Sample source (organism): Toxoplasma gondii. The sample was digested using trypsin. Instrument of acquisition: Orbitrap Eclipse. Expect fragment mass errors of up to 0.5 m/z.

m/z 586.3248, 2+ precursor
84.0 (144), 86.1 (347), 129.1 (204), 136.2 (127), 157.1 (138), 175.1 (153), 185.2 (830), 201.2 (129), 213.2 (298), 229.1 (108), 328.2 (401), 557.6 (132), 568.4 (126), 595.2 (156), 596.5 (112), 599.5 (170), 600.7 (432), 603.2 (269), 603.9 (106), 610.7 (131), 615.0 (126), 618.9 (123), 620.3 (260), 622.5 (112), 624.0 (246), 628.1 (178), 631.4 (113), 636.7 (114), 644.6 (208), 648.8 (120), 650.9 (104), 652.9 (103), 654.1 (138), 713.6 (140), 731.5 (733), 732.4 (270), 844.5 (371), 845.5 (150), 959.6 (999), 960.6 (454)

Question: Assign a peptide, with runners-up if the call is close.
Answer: VLDLSQNNIR [0.99]

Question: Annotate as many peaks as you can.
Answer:
- 959.6: y8
- 185.2: a2
- 731.5: y6
- 960.6: y8 isotope
- 328.2: b3
- 844.5: y7
- 86.1: immonium L/I
- 213.2: b2
- 732.4: y6 isotope
- 644.6: y5
- 175.1: y1
- 845.5: y7 isotope
- 157.1: y1-H2O

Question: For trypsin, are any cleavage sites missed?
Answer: There are none.

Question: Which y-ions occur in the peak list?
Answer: y1, y5, y6, y7 and y8.

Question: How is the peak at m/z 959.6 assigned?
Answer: Identity of m/z 959.6: y8 - the last 8 residues (DLSQNNIR), charge 1+.

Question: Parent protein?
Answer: Leucine rich repeat-containing protein (TGME49_283860, S8GQV9), residues 66 to 75.